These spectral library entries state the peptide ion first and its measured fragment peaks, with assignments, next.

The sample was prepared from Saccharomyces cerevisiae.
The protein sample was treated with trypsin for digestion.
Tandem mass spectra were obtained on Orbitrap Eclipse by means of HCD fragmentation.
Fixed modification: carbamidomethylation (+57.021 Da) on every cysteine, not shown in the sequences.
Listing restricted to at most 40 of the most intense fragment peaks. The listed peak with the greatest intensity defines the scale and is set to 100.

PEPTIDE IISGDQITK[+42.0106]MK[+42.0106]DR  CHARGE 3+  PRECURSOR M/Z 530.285
m/z 175.120; ab 16; id y1
m/z 199.181; ab 46; id a2
m/z 227.176; ab 15; id b2
m/z 244.093; ab 8; id internal DQ
m/z 260.088; ab 10; id internal SGD
m/z 272.161; ab 5; id internal TK[+42.0106]
m/z 277.115; ab 12
m/z 290.147; ab 10; id y2
m/z 301.115; ab 5; id internal GDQ
m/z 381.204; ab 5; id y5^2
m/z 388.147; ab 21; id internal SGDQ
m/z 431.727; ab 8; id y6^2
m/z 450.276; ab 10
m/z 456.210; ab 6
m/z 460.253; ab 30; id y3
m/z 473.237; ab 8
m/z 478.277; ab 6
m/z 483.221; ab 4
m/z 484.205; ab 5
m/z 486.257; ab 4; id b5
m/z 501.232; ab 15
m/z 503.284; ab 7
m/z 505.794; ab 5
m/z 514.305; ab 15
m/z 570.847; ab 10
m/z 584.269; ab 4
m/z 591.293; ab 67; id y4
m/z 596.305; ab 4; id b6-18
m/z 600.246; ab 8
m/z 602.280; ab 4
m/z 606.366; ab 8
m/z 614.316; ab 15; id b6
m/z 678.393; ab 5
m/z 678.894; ab 5
m/z 727.400; ab 5; id b7
m/z 761.398; ab 51; id y5
m/z 806.344; ab 5
m/z 844.436; ab 5; id y6-18
m/z 862.446; ab 100; id y6
m/z 975.530; ab 20; id y7
Confidence: 0.90